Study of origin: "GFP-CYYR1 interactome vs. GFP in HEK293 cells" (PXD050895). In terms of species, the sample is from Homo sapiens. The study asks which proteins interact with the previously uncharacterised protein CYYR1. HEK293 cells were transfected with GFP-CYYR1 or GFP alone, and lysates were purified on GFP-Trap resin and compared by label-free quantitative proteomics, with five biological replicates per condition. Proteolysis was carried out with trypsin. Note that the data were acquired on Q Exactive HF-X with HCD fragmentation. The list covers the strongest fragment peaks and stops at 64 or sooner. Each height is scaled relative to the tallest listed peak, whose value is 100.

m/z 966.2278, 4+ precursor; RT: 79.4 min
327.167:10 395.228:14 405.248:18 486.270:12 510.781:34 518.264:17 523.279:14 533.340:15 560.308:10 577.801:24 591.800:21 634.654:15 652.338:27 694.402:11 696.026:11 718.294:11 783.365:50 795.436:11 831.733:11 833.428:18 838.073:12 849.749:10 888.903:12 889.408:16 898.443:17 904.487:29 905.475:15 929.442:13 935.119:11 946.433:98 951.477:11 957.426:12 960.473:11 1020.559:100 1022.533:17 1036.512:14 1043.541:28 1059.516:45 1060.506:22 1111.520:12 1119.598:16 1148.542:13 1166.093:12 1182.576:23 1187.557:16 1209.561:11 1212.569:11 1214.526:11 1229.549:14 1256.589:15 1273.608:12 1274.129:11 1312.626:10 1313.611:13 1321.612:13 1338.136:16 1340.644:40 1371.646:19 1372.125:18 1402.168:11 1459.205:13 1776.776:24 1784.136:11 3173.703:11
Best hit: KYLKPSGNM[Oxidation]FPTIGDVHLAPFTDEQLYMEQFTK 0.90
Formula: C177H265N41O52S2
Calculated monoisotopic mass: 3860.8794 Da
Explained intensity: 48%
Cleavages seen: 15 of 32
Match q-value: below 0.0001
Source protein: Histone-arginine methyltransferase CARM1 (CARM1, Q86X55)
What each peak is:
y7 946.433
y6 783.365
y8 1059.516
y23^2 1340.644
b19^2 1043.541
y5 652.338
y14 1776.776
b10 1182.576
b10^2 591.800
b3 405.248
b15^2 833.428
b9^2 518.264
y9 1187.557
y14^2 13C 889.408
b24^2 1338.136
b4 533.340
b17^3 634.654
y3 395.228
y4 523.279
b23^2 1273.608
y14^2 888.903
b25^3 935.119
b19^3 696.026
b25^2 1402.168
b17^2 951.477